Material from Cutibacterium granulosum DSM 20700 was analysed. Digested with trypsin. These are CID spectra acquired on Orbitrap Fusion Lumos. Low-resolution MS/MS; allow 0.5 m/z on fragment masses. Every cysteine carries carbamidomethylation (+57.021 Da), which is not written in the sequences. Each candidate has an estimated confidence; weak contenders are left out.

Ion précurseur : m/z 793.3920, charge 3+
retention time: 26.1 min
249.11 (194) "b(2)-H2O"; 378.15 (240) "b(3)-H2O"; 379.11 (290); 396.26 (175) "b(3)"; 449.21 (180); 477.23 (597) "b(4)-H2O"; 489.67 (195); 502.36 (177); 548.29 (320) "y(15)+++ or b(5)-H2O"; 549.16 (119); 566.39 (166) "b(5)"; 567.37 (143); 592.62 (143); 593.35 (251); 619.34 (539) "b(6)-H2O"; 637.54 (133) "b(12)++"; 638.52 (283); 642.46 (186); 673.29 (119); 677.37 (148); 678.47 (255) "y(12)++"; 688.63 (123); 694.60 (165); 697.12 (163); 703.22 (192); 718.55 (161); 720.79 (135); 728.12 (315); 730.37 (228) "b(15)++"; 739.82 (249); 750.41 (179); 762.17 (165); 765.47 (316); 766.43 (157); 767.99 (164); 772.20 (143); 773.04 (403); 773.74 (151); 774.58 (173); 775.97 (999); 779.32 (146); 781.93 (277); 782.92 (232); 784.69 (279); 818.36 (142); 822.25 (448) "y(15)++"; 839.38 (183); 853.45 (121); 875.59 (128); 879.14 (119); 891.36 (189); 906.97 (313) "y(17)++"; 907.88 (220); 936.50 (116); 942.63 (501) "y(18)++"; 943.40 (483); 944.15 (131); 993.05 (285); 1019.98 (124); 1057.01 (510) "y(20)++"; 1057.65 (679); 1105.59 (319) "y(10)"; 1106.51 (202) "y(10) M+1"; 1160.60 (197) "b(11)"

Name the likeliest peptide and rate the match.
EHEVAAVVSTHIGAGM[Oxidation]QHTIM[Oxidation]K [99%]

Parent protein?
Dinitrogenase iron-molybdenum cofactor (H641_00829, U1FGH8), residues 68 to 89 (not unique: other genes encoding it, 2).

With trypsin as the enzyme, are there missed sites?
The peptide contains none.

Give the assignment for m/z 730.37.
For m/z 730.37, the assignment is b(15)++: the first 15 residues (EHEVAAVVSTHIGAG), charge 2+.

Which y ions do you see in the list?
y10, y12, y15, y17, y18 and y20.